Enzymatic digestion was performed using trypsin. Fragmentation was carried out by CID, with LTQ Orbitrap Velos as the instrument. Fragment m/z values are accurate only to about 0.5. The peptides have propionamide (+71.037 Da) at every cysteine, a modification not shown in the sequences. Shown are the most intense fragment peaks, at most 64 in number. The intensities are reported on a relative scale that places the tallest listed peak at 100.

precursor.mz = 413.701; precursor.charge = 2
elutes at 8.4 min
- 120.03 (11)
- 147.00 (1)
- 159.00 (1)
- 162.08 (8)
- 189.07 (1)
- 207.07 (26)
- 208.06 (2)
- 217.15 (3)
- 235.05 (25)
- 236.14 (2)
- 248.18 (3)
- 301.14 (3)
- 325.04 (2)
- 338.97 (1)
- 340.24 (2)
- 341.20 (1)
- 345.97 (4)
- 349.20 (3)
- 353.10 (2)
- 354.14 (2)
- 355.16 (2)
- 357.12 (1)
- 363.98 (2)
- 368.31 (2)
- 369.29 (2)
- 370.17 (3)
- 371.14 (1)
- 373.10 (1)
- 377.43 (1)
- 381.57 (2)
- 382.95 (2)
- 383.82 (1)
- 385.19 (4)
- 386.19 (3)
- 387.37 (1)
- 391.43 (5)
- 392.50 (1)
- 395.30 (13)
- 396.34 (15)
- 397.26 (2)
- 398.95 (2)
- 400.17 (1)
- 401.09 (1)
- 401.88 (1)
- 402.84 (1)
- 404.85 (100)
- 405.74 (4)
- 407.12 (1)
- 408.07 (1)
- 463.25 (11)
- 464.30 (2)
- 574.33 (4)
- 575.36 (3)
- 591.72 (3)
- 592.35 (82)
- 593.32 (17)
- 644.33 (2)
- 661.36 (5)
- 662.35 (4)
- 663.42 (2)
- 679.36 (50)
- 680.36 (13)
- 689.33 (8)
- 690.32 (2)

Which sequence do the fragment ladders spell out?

Precursor record: m/z 413.701 | charge 2+ | neutral mass 825.387 Da.

Take water plus a proton (19.018) as the start and read the y series from the C-terminus:
y2 248.18: +229.16 = a gap that could be D + N, or K/Q + T
y3 349.20: +101.02 = T
y4 463.25: +114.05 = N
y5 592.35: +129.10 = E
y6 679.36: +87.01 = S
From the last y ion up to MH+: 147.03 = F

These singly charged ions give only part of the sequence: FSENT<229.16>.

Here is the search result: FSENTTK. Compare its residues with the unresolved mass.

229.16 Da is TK, whose residues add up to 229.143.
Total: 825.387 Da calculated, 825.387 Da from the precursor.

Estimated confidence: firm
Annotated peaks: 207.07 = a2; 217.15 = b2-H2O; 235.05 = b2; 248.18 = y2; 340.24 = y6^2; 349.20 = y3; 404.85 = parent-H2O^2; 463.25 = y4; 464.30 = y4+i; 574.33 = y5-H2O; 592.35 = y5; 593.32 = y5+i; 661.36 = y6-H2O; 679.36 = y6